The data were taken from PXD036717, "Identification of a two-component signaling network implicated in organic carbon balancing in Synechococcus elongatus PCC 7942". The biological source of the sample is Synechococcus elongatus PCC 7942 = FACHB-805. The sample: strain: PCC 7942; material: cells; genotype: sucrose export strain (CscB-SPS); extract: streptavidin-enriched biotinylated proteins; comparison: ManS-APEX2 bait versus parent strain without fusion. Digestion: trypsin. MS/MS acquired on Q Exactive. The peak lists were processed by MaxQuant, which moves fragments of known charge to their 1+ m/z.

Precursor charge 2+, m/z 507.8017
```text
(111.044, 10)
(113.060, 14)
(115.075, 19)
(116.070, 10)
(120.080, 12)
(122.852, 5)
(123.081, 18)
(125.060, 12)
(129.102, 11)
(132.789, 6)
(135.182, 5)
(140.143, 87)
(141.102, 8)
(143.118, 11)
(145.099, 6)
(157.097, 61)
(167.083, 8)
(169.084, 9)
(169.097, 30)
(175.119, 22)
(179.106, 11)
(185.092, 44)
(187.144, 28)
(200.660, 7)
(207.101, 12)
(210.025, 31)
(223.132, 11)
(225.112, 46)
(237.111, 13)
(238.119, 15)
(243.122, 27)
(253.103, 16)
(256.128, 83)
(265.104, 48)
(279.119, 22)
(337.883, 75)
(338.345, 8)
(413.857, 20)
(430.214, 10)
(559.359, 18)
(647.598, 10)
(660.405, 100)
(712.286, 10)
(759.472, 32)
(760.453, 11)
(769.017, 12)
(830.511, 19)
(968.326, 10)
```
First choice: SPAVTALLSR
Conf.: 99%
Other candidates: none
Modified residues: none; Molecular formula: C44H79N13O14; Calculated monoisotopic mass: 1013.5869 Da; Backbone bonds with an ion: 5 of 9; Organism: Synechococcus elongatus; Measured neutral mass: 1013.589 Da
Ions assigned:
- a2, 157.097
- b2-18, 167.083
- y1, 175.119
- b2, 185.092
- b3-18, 238.119
- b3, 256.128
- y5, 559.359
- y6, 660.405
- y7, 759.472
- y8, 830.511